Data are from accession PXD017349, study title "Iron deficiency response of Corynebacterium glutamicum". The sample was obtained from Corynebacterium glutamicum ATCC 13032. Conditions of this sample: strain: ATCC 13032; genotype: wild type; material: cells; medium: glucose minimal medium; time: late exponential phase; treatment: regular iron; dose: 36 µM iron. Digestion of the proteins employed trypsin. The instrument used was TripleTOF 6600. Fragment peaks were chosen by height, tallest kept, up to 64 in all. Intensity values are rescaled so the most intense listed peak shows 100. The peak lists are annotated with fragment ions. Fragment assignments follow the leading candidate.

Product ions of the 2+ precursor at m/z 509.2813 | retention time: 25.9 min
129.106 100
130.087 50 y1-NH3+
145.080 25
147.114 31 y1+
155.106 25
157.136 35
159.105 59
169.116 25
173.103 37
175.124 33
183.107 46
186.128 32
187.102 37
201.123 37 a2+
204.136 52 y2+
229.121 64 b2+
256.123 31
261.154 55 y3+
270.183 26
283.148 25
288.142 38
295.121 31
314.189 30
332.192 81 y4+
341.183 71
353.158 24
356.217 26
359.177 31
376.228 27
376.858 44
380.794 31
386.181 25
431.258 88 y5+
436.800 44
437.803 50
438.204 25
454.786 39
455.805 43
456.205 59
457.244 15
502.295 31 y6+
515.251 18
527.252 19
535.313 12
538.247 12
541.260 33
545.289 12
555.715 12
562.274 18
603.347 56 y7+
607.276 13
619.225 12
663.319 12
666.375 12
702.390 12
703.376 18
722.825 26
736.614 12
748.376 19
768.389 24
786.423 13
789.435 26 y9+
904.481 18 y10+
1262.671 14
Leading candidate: LDSVTAVAGGK [confident, 99%]
Molecular formula: C43H76N12O16; Mass error: -2.1 ppm; Matched intensity: 28%; Backbone bonds with an ion: 9 of 10; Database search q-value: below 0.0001; Source protein: Fructose-1-phosphate kinase and related fructose-6-phosphate kinase (PfkB) (Cgl1935, Q8NP81); Taxon: Corynebacterium glutamicum